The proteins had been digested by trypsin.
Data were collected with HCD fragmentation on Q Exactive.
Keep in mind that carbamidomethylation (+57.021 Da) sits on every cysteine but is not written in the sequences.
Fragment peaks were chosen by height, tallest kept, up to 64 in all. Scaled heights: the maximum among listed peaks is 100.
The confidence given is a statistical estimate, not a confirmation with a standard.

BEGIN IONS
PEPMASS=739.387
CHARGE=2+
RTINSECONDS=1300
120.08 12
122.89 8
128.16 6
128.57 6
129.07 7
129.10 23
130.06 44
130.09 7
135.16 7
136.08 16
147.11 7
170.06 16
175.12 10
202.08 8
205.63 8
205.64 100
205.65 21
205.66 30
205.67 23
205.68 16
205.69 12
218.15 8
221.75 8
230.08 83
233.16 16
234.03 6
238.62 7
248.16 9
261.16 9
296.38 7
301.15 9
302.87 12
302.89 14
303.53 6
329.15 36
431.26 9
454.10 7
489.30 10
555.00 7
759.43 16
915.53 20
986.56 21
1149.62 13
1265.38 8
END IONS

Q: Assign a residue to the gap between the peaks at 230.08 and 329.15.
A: Observed 99.07, residue mass 99.07, matched to valine (V).

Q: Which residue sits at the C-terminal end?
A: It is lysine (K).

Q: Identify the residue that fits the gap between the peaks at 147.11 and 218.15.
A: Gap: 71.04 | Match: alanine (A) | Residue mass: 71.04

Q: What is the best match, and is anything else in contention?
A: DNVYAGVTGAVNVAK (confident)

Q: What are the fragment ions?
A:
mz,ion
147.11,y1
218.15,y2
431.26,y4
759.43,y8
915.53,y10
986.56,y11
1149.62,y12
230.08,b2
329.15,b3
129.10,y1-18
130.09,y1-17
202.08,a2
301.15,a3
136.08,imm(Y)

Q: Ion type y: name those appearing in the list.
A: y1, y2, y4, y8, y10, y11 and y12.

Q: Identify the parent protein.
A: Perilipin-4 (Plin4, O88492), residues 792 to 806.

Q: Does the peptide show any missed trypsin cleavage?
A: Missed cleavages: none.

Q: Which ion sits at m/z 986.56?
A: m/z 986.56: y11, the last 11 residues (AGVTGAVNVAK), charge 1+.